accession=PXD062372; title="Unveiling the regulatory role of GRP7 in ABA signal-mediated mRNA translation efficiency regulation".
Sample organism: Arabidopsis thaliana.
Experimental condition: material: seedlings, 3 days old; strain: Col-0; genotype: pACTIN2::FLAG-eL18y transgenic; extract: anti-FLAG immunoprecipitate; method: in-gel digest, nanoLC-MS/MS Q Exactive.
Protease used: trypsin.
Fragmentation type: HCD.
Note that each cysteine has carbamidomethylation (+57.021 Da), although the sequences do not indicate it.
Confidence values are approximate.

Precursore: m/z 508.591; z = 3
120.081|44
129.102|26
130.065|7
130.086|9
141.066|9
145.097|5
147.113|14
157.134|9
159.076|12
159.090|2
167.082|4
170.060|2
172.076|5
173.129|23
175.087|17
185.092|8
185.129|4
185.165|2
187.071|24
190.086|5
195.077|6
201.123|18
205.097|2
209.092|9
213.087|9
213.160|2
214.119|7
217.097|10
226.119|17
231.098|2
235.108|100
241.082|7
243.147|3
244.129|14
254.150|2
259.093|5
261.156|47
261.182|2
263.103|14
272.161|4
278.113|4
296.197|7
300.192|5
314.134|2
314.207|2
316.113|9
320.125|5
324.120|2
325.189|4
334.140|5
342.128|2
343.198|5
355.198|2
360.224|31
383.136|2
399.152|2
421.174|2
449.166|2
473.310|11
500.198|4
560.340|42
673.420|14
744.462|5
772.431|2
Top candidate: DFGEETTALSIVNK
How sure: 99%
Mods: none
Elemental formula: C66H106N16O25
Calculated monoisotopic mass: 1522.7515 Da
Intensity explained: 80%
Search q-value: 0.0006
Observed mass: 1522.751 Da
Identified fragments:
immonium F: 120.081
y1-H2O: 129.102
y1-NH3: 130.086
y1: 147.113
int(AL-CO): 157.134
int(GE-CO): 159.076
int(LS-CO): 173.129
int(AL): 185.129
int(IV-CO): 185.165
int(GE): 187.071
int(LS): 201.123
int(FG): 205.097
int(ET-H2O): 213.087
int(IV): 213.160
int(VN): 214.119
int(ET): 231.098
a2: 235.108
int(EE-H2O): 241.082
y2-H2O: 243.147
y2-NH3: 244.129
int(EE): 259.093
y2: 261.156
b2: 263.103
y5-NH3(2+): 272.161
int(LSI-H2O): 296.197
int(SIV): 300.192
int(LSI): 314.207
int(GEE): 316.113
b3: 320.125
int(FGE): 334.140
y3-NH3: 343.198
y3: 360.224
a4: 421.174
b4: 449.166
y4: 473.310
y5: 560.340
y6: 673.420
y7: 744.462